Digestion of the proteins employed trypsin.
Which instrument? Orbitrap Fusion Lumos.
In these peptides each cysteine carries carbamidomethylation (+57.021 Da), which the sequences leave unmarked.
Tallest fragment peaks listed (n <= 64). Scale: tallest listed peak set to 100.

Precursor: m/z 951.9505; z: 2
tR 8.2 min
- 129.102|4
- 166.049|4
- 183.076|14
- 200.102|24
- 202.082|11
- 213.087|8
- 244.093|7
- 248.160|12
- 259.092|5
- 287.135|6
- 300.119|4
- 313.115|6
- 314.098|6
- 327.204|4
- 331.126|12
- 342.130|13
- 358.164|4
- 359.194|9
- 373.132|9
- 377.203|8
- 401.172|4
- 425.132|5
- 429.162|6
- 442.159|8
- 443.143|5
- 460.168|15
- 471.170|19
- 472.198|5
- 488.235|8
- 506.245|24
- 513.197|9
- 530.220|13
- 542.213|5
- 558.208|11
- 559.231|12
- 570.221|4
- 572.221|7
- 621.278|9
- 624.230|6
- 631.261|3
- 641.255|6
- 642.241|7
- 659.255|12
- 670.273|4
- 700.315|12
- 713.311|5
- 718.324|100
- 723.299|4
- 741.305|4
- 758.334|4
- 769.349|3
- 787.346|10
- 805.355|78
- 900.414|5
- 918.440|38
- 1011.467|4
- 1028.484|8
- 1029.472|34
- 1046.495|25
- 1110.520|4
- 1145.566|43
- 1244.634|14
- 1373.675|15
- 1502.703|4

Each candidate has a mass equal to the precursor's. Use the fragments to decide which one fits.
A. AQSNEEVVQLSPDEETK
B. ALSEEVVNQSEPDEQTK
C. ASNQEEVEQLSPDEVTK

It is A, AQSNEEVVQLSPDEETK.

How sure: 99%
Marked peaks: 129.10 (y1-H2O) | 183.08 (b2-NH3) | 200.10 (b2) | 202.08 (internal SN) | 213.09 (internal PD) | 244.09 (internal NE) | 248.16 (y2) | 259.09 (internal EE) | 287.14 (b3) | 300.12 (internal SPD) | 313.12 (internal SNE-H2O) | 327.20 (internal VVQ) | 331.13 (internal SNE) | 342.13 (internal PDE) | 359.19 (y3-H2O) | 373.13 (internal NEE) | 377.20 (y3) | 401.17 (b4) | 429.16 (internal SPDE) | 460.17 (internal SNEE) | 471.17 (internal PDEE) | 488.24 (y4-H2O) | 506.25 (y4) | 513.20 (b5-NH3) | 530.22 (b5) | 572.22 (internal PDEET) | 621.28 (y5) | 641.26 (b6-H2O) | 642.24 (b6-NH3) | 659.26 (b6) | 700.32 (y6-H2O) | 718.32 (y6) | 741.31 (b7-NH3) | 758.33 (b7) | 787.35 (y7-H2O) | 805.36 (y7) | 918.44 (y8) | 1028.48 (y9-H2O) | 1029.47 (y9-NH3) | 1046.50 (y9) | 1145.57 (y10) | 1244.63 (y11) | 1373.68 (y12) | 1502.70 (y13)